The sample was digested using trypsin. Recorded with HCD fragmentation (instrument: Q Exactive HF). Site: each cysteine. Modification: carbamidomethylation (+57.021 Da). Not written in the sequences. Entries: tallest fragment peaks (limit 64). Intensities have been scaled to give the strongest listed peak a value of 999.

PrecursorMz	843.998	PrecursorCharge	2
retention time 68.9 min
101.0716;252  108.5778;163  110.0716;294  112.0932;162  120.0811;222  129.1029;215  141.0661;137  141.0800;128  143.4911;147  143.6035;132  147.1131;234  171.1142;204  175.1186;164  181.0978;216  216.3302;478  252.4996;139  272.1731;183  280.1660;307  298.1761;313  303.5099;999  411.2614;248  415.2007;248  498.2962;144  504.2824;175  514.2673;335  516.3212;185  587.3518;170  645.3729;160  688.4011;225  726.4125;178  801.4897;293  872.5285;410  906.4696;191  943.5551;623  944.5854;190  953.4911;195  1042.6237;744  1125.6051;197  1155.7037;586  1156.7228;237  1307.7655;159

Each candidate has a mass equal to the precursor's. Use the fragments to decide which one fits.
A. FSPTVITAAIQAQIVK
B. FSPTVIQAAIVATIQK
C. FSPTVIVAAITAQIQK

C, sequence FSPTVIVAAITAQIQK.

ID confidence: almost certain
Peak annotations:
m/z 147.1131: y1
m/z 516.3212: y4
m/z 587.3518: y5
m/z 688.4011: y6
m/z 801.4897: y7
m/z 872.5285: y8
m/z 943.5551: y9
m/z 1042.6237: y10
m/z 1155.7037: y11
m/z 645.3729: b6
m/z 129.1029: y1-H2O
m/z 415.2007: b4-H2O
m/z 514.2673: b5-H2O
m/z 726.4125: b7-H2O
m/z 171.1142: VA internal
m/z 280.1660: PTV-H2O internal
m/z 298.1761: PTV internal
m/z 411.2614: PTVI internal
m/z 101.0716: Q immonium
m/z 120.0811: F immonium